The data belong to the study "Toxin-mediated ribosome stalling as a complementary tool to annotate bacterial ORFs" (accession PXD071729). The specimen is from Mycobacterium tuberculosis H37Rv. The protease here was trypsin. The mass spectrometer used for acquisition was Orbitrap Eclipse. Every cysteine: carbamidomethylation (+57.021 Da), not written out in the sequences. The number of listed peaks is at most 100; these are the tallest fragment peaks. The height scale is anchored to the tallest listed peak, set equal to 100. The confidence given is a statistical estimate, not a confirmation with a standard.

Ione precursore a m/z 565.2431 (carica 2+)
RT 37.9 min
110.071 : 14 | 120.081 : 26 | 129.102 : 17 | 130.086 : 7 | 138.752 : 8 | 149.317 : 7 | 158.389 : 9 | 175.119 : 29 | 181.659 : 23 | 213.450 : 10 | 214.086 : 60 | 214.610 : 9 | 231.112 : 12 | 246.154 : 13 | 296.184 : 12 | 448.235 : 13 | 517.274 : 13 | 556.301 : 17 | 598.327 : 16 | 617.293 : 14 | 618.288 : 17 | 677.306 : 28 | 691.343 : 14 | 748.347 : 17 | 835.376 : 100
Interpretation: FM[Oxidation]SACGVADR (99%)
Modifications: oxidation on M2; Molecular formula: C45H72N14O16S2; Mass error: +2.2 ppm; Explained intensity: 45%; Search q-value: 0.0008; Neutral mass: 1128.472 Da; Order not shown by the fragments: F1-M2, G6-D9
Ions assigned:
120.081,imm(F)
175.119,y1
231.112,b2-CH4SO
517.274,y5
677.306,y6
748.347,y7
835.376,y8